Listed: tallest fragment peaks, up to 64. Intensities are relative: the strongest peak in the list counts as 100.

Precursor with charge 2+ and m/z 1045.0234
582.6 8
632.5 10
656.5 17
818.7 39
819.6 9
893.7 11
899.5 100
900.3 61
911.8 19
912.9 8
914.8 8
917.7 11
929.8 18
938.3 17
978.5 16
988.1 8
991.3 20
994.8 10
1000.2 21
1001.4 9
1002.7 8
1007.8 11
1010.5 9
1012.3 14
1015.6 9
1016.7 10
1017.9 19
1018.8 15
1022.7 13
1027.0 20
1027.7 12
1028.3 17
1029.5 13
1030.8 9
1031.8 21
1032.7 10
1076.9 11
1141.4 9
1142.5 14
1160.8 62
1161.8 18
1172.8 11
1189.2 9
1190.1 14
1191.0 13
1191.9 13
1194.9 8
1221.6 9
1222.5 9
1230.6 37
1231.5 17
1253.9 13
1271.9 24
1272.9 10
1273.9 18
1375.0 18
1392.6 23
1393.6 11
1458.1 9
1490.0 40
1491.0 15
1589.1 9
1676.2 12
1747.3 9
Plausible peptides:
#1 TLQASVDTIENVWLEEGGK [near certain]
Modifications: none
Precursor mass error: -2.5 ppm
Backbone bonds with an ion: 12 of 18
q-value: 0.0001
Neutral mass: 2088.032 Da
Residues whose order the peaks leave open: Q3-A4, L14-K19
Fragment assignments:
ion	m/z
y6	632.5
y7	818.7
y8	917.7
y9	1031.8
y10	1160.8
y11	1273.9
y12	1375.0
y13	1490.0
y14	1589.1
y15	1676.2
y17++	938.3
y18++	994.8
b9	929.8
b11	1172.8
b12	1271.9
b13	1458.1
b6-H2O	582.6
b9-H2O	911.8
b12-H2O	1253.9
y7 iso1	819.6
b9-H2O iso1	912.9
y9 iso1	1032.7
y10 iso1	1161.8
b12 iso1	1272.9
y13 iso1	1491.0

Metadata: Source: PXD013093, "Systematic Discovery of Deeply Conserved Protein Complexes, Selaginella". In terms of species, the sample is from Selaginella moellendorffii. Experimental condition: run type: fraction series; material: green tissue; extract: native protein extract, size exclusion chromatography; fraction: SEC fraction 26. Cleaved with trypsin. The instrument was Orbitrap Fusion Lumos. Fragment masses are of low resolution, good to about 0.5 m/z.